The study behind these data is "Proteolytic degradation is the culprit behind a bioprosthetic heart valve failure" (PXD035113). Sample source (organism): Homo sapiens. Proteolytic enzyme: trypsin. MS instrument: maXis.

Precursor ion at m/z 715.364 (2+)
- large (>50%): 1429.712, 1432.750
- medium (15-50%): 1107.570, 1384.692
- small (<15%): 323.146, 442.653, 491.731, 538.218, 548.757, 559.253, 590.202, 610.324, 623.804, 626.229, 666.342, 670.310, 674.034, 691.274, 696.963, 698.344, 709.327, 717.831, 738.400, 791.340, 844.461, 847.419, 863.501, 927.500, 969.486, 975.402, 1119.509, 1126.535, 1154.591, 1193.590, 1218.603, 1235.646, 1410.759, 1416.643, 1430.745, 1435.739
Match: [Carbamidomethyl]-HQFLLTGDTQGR
ID confidence: very low, 20%
Alternatives: H[Carbamidomethyl]QFLLTGDTQGR, very low, 15%; something else, moderate, 65%
Annotation (first sequence):
b(2)	323.146
y(5)-17	559.253
y(8)	847.419
b(8)	969.486
y(10)	1107.570
y(11)-17	1218.603
y(11)	1235.646
p	1429.712